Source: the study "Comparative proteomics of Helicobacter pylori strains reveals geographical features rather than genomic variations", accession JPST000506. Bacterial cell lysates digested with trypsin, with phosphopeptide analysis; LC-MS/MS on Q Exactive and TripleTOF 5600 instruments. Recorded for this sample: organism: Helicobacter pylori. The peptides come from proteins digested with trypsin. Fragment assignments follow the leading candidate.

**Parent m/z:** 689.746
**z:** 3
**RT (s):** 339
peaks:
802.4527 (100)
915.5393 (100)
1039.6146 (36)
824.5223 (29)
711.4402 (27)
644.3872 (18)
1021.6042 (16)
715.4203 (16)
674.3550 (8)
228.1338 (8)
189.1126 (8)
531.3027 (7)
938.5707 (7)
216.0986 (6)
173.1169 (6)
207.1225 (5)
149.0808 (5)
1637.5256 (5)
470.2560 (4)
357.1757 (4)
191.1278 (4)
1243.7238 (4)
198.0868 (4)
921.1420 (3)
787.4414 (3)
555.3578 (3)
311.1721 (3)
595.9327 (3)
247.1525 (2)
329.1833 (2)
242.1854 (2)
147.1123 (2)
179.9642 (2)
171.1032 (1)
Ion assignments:
ion	m/z
y1 +K	147.1123
y4 +NNR	531.3027
y5 +L	644.3872
y6 +A	715.4203
y7 +S	802.4527
y8 +L	915.5393
y11 +NTI	1243.7238
b2 +KL	242.1854
b6	711.4402
b7 +L	824.5223
b8 +N	938.5707
b9 +T	1039.6146
b9-H2O	1021.6042
internal NT-H2O	198.0868
internal NT	216.0986
internal LN	228.1338
internal LNT-H2O	311.1721
internal LNT	329.1833
internal LNE	357.1757
Peptide candidates:
1. KLNEIILNTILSALNNRK [0.99]
Monoisotopic mass: 2066.2212 Da | Bond coverage: 11 of 17 | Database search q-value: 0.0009 | Precursor neutral mass: 2066.216 Da